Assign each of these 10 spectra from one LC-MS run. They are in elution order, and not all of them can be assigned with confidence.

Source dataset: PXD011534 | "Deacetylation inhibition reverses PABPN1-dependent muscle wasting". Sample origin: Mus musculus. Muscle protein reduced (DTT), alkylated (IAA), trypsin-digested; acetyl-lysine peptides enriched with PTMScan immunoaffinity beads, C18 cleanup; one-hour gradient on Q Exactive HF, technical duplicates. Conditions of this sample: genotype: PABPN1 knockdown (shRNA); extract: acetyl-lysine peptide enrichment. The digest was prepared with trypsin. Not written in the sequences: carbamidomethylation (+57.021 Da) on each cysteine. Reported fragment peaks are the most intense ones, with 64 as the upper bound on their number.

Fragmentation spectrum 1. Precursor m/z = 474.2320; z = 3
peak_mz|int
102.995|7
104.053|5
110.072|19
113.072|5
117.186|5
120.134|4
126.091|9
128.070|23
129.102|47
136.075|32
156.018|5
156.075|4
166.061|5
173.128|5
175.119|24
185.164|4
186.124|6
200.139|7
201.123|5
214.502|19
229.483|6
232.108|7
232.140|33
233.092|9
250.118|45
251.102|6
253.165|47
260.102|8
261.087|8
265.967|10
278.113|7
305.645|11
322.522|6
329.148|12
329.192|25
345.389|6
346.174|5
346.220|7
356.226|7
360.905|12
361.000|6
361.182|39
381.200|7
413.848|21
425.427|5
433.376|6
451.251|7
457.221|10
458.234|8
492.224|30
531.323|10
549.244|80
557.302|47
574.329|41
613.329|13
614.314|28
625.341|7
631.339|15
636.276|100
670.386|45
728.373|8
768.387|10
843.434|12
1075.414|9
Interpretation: KNIEEK[+42.0106]SGMEGR at M+1, probability 99%
From protein: Troponin I, fast skeletal muscle (Tnni2, P13412)
Species: Mus musculus
Peak annotations: 104.053 immonium M, 113.072 b2-H2O++, 126.091 immonium K(ac)-NH3, 175.119 y1+, 232.140 y2+, 356.226 b3+, 361.182 y3+, 492.224 y4+, 549.244 y5+, 614.314 b5+, 636.276 y6+

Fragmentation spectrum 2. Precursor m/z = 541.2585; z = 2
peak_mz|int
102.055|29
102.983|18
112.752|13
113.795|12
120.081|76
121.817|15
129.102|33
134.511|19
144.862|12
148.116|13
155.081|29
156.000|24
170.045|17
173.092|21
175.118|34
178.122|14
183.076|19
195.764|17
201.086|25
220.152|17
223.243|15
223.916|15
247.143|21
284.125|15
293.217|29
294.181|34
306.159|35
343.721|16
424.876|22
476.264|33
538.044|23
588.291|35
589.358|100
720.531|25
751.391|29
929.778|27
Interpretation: EAEFQK[+42.0106]MR at M+1, probability 99%
Peak annotations: 102.055 a1+, 120.081 immonium F, 173.092 a2+, 175.118 y1+, 183.076 b2-H2O+, 201.086 b2+, 306.159 y2+, 476.264 y3+, 751.391 y5+

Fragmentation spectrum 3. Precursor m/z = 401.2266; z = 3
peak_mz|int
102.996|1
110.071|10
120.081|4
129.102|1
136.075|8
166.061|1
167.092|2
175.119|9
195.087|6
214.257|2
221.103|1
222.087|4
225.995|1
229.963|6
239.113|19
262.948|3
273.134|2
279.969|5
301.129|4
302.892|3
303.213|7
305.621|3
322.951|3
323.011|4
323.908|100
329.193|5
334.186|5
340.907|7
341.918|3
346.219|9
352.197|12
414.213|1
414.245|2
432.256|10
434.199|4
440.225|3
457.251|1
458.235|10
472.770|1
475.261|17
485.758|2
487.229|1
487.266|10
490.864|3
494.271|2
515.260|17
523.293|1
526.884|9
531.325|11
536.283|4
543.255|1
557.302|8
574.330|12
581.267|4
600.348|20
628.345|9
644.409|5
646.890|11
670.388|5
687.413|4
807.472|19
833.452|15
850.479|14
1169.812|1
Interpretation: ITHYIVEK[+43.0058]R, probability 90%
From protein: Titin (Ttn, A2ASS6)
Species: Mus musculus
Peak annotations: 110.071 immonium H, 136.075 immonium Y, 175.119 y1+, 329.193 y2-NH3+, 334.186 b3-H2O+, 346.219 y2+, 352.197 b3+, 414.213 HYI internal, 457.251 y3-H2O+, 458.235 y3-NH3+, 475.261 y3+, 485.758 y7-NH3++, 487.266 a4+, 494.271 y7++, 515.260 b4+, 536.283 y8-NH3++, 557.302 y4-NH3+, 574.330 y4+, 600.348 a5+, 628.345 b5+, 670.388 y5-NH3+, 687.413 y5+, 833.452 y6-NH3+, 850.479 y6+

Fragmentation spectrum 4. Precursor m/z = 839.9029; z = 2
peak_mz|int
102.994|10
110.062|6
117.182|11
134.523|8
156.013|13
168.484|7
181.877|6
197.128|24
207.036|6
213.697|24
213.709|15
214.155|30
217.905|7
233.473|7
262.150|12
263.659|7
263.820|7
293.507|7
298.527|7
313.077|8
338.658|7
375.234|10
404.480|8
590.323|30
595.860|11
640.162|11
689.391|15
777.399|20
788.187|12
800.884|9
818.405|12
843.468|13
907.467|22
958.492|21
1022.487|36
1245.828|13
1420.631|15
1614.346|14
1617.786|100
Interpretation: QLDEK[+42.0106]DAM[+15.9949]VSQLSR at M+1, probability 60% or Q[+0.9840]LDEK[+42.0106]DAM[+15.9949]VSQLSR, probability 20% or something else, probability 20%
From protein: Myosin-4 (Myh4, Q5SX39)
Species: Mus musculus
Peak annotations (first sequence): 214.155 a2+, 262.150 y2+, 375.234 y3+, 590.323 y5+, 689.391 y6+, 843.468 y8-CH4SO+, 907.467 y8+, 958.492 y9-CH4SO+, 1022.487 y9+

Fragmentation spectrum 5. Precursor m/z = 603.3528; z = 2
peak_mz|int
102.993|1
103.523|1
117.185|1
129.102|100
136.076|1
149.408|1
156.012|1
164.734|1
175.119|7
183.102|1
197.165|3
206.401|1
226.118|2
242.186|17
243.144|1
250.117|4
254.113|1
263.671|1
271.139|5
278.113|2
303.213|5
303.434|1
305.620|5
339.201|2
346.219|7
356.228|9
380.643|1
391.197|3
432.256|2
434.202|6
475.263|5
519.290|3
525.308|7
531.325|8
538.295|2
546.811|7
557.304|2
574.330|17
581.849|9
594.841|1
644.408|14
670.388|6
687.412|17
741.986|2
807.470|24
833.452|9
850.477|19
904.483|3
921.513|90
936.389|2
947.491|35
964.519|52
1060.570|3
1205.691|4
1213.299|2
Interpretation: IKNYIVEK[+43.0058]R, probability 85% or something else, probability 15%
Peak annotations: 136.076 immonium Y, 175.119 y1+, 242.186 b2+, 243.144 KN internal, 250.117 NY-CO internal, 278.113 NY internal, 339.201 b3-NH3+, 346.219 y2+, 356.228 b3+, 391.197 NYI internal, 475.263 y3+, 519.290 b4+, 538.295 y8-NH3++, 546.811 y8++, 557.304 y4-NH3+, 574.330 y4+, 594.841 prec-NH3++, 670.388 y5-NH3+, 687.412 y5+, 833.452 y6-NH3+, 850.477 y6+, 947.491 y7-NH3+, 964.519 y7+, 1205.691 prec+

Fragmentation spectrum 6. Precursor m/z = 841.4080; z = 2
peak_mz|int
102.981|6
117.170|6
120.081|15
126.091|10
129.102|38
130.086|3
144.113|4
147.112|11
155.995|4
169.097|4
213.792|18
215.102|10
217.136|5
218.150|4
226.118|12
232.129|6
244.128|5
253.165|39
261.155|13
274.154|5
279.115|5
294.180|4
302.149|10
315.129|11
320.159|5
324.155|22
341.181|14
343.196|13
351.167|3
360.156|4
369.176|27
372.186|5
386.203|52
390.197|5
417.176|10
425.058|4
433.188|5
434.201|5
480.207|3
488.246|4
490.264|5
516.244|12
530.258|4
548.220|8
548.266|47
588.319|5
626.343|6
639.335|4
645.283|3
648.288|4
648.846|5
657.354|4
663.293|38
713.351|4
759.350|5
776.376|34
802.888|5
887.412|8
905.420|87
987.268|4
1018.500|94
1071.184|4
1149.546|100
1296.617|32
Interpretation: VDK[+42.0106]FMIELDGTENK at M+1, probability 99%
From protein: Beta-enolase (Eno3, P21550)
Species: Mus musculus
Peak annotations: 120.081 immonium F, 126.091 immonium K(ac)-NH3, 129.102 y1-H2O+, 130.086 y1-NH3+, 147.112 y1+, 215.102 b2+, 244.128 y2-NH3+, 261.155 y2+, 279.115 FM internal, 372.186 y3-H2O+, 390.197 y3+, 530.258 y5-H2O+, 548.266 y5+, 645.283 y6-H2O+, 663.293 y6+, 759.350 y7-NH3+, 776.376 y7+, 887.412 y8-H2O+, 905.420 y8+, 1018.500 y9+, 1149.546 y10+, 1296.617 y11+

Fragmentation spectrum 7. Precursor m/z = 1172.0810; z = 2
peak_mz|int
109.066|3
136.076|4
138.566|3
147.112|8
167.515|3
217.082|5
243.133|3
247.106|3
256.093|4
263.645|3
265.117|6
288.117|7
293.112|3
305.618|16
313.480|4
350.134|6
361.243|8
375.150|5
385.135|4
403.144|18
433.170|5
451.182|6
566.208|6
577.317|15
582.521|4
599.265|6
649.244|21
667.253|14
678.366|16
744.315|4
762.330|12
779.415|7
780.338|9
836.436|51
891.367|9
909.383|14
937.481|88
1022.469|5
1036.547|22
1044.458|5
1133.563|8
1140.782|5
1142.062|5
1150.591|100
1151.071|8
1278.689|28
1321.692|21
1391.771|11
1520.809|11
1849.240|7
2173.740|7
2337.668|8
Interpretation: DTGEYTLELK[+42.0106]NVTGTTSETIK at M+1, probability 99%
From protein: Titin (Ttn, A2ASS6)
Species: Mus musculus
Peak annotations: 136.076 immonium Y, 147.112 y1+, 217.082 b2+, 243.133 LE internal, 247.106 YT-H2O internal, 256.093 b3-H2O+, 265.117 YT internal, 288.117 TGE internal, 293.112 EY internal, 350.134 GEY internal, 361.243 y3+, 375.150 a4+, 385.135 b4-H2O+, 403.144 b4+, 451.182 TGEY internal, 566.208 b5+, 577.317 y5+, 649.244 b6-H2O+, 667.253 b6+, 678.366 y6+, 762.330 b7-H2O+, 779.415 y7+, 780.338 b7+, 836.436 y8+, 891.367 b8-H2O+, 909.383 b8+, 937.481 y9+, 1022.469 b9+, 1036.547 y10+, 1133.563 y11-NH3+, 1150.591 y11+

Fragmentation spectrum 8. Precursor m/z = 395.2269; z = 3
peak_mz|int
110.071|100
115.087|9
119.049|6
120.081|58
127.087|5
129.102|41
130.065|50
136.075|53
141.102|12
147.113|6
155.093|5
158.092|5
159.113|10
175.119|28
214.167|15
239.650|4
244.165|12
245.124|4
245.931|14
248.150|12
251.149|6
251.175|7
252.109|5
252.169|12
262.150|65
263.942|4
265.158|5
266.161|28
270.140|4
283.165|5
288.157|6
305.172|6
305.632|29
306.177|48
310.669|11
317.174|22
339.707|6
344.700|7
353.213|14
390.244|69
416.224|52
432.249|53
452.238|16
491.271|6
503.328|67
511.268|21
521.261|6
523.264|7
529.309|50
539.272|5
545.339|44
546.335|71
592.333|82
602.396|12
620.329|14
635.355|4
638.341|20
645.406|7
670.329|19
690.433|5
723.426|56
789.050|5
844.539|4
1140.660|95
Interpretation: HKWSVLK[+42.0106]SR at M+1, probability 95%
From protein: Cytochrome c1, heme protein, mitochondrial (Cyc1, Q9D0M3)
Species: Mus musculus
Peak annotations: 110.071 immonium H, 158.092 y1-NH3+, 175.119 y1+, 245.124 y2-NH3+, 248.150 b2-H2O+, 262.150 y2+, 266.161 b2+, 270.140 b4++, 310.669 b5-H2O++, 452.238 b3+, 521.261 b4-H2O+, 539.272 b4+, 545.339 y4+, 620.329 b5-H2O+, 638.341 b5+

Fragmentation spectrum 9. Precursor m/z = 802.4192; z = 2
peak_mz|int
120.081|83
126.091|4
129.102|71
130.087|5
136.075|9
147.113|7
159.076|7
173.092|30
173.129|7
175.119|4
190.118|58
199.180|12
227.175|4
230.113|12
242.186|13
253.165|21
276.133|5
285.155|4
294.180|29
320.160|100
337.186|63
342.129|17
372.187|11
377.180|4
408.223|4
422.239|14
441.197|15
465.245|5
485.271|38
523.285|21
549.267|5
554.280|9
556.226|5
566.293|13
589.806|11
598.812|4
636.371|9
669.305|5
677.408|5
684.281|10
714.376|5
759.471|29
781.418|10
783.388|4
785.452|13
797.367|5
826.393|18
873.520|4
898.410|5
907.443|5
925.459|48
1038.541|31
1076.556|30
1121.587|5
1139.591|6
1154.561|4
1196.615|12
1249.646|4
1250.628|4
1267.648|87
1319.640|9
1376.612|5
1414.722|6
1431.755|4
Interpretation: LKGADPEDVITGAFK[+42.0106] at M+1, probability 90%
Peak annotations: 120.081 immonium F, 126.091 immonium K(ac)-NH3, 230.113 TGA internal, 242.186 b2+, 276.133 GAF internal, 342.129 DPE internal, 372.187 KGAD internal, 377.180 TGAF internal, 441.197 PEDV internal, 485.271 b5+, 554.280 PEDVI internal, 589.806 b12-H2O++, 598.812 b12++, 826.393 b8+, 907.443 b9-H2O+, 925.459 b9+, 1038.541 b10+, 1121.587 b11-H2O+, 1139.591 b11+, 1196.615 b12+, 1249.646 b13-H2O+, 1250.628 b13-NH3+, 1267.648 b13+, 1414.722 b14+

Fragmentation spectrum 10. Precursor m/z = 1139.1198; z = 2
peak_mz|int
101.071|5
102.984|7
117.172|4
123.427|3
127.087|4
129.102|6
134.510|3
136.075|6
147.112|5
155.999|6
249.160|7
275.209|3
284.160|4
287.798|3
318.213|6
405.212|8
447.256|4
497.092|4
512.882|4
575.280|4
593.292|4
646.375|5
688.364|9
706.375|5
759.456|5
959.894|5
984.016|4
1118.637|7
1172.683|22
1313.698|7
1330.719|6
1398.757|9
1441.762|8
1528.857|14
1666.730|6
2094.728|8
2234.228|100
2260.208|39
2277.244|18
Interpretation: LYQSTLLQDGLK[+42.0106]DLLEEKK at M+1, probability 90%
From protein: Kelch-like protein 41 (Klhl41, A2AUC9)
Species: Mus musculus
Peak annotations: 101.071 immonium Q, 129.102 y1-H2O+, 136.075 immonium Y, 147.112 y1+, 249.160 a2+, 275.209 y2+, 405.212 b3+, 575.280 b5-H2O+, 593.292 b5+, 646.375 y5+, 688.364 b6-H2O+, 706.375 b6+, 759.456 y6+